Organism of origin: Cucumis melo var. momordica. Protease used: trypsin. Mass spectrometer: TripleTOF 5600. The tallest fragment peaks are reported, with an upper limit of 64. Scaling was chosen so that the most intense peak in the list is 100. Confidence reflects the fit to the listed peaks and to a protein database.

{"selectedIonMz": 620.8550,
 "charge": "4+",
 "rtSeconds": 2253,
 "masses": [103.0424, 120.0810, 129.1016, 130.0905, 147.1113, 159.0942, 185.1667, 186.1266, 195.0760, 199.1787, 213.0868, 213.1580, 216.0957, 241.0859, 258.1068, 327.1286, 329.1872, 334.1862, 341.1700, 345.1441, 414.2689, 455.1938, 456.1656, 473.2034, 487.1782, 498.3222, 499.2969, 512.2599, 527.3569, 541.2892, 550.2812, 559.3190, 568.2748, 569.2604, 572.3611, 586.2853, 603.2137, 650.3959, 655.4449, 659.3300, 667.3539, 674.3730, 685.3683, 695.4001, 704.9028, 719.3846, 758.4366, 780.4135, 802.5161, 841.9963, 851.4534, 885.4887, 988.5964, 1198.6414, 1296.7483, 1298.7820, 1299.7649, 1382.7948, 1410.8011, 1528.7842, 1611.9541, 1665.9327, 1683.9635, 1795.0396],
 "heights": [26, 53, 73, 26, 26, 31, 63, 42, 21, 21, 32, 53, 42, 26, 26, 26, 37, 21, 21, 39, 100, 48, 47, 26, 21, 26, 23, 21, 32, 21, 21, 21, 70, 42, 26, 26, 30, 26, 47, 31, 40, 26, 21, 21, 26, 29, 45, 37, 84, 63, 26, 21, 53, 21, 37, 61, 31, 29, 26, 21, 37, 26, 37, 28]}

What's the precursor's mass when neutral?
Neutral mass = 4 × (m/z − 1.00728) = 2479.391 Da.

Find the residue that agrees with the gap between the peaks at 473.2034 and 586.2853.
The residue mass of leucine or isoleucine (L/I) is 113.0841, which matches the gap of 113.0819.

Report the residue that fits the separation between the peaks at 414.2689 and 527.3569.
Observed 113.0880, residue mass 113.0841, matched to leucine or isoleucine (L/I).

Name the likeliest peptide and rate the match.
QESQIVLAGKQPNVWFKIPLGK (prob. 99%)

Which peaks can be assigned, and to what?
414.27 y4
802.52 y7
129.10 y1-18
568.27 b5-18
842.00 y15^2
1298.78 y11
988.60 y8
120.08 Imm-F
455.19 b4-18
655.44 y6
456.17 b4-17
569.26 b5-17
667.35 b6-18
345.14 b3
1611.95 y14
780.41 b7-18
527.36 y5
159.09 Imm-W
147.11 y1
258.11 b2
327.13 b3-18
586.29 b5
241.09 b2-17
473.20 b4
851.45 b8-18
1665.93 y15-17

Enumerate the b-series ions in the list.
b2, b3, b4 and b5.

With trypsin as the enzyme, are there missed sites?
It contains 2, located after K10 and K17.

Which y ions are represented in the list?
y1, y4, y5, y6, y7, y8, y11, y14 and y15.